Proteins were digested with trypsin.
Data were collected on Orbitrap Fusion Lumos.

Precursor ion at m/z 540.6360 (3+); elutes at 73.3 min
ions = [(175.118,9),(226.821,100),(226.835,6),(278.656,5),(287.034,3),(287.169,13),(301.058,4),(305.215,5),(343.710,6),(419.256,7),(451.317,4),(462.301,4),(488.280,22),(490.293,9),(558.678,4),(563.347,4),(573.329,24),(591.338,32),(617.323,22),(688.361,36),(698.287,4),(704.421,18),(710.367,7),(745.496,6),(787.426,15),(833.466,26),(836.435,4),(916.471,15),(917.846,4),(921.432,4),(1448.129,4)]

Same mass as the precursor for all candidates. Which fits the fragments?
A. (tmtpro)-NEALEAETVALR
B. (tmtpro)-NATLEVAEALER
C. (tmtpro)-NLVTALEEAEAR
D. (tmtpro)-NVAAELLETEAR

B, (tmtpro)-NATLEVAEALER.

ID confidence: 99%
Matched peaks: 175.118 = y1 | 488.280 = y4 | 617.323 = y5 | 688.361 = y6 | 787.426 = y7 | 916.471 = y8 | 419.256 = b1 | 490.293 = b2 | 591.338 = b3 | 704.421 = b4 | 833.466 = b5 | 573.329 = b3-H2O | 462.301 = a2 | 563.347 = a3 | 305.215 = intact tag